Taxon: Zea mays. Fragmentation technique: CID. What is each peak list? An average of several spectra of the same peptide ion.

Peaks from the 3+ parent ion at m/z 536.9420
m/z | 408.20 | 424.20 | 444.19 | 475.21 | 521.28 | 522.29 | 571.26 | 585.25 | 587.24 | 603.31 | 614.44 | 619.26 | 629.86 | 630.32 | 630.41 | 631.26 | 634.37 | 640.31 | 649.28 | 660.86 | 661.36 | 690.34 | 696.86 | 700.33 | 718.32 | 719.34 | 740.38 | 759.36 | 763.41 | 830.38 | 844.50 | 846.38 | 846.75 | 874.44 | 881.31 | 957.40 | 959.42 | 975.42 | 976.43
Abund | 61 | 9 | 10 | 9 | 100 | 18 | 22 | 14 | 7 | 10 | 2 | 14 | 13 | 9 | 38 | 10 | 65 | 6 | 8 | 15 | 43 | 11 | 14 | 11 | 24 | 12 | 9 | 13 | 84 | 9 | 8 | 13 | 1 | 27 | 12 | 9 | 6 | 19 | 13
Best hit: DTKPQ[+0.9840]FQEIISSSK
ID confidence: confident, 99%
Modified residues: deamidation on Q5; Molecular formula: C70H113N17O26; Intensity explained: 67%; Bonds covered: 7 of 13; Order taken from the database: D1-T2, K3-Q5, S11-K14
Peak assignments:
m/z 521.28: y5
m/z 763.41: y7
m/z 634.37: y6
m/z 408.20: y4
m/z 874.44: y8-NH3
m/z 718.32: b6
m/z 571.26: b5
m/z 975.42: b8
m/z 522.29: y5 iso1
m/z 696.86: y12 2+
m/z 976.43: b8 iso1
m/z 846.38: b7
m/z 719.34: b6 iso1
m/z 700.33: b6-H2O
m/z 690.34: a6
m/z 631.26: int. PQ[+0.9840]FQE
m/z 424.20: b4-H2O
m/z 957.40: b8-H2O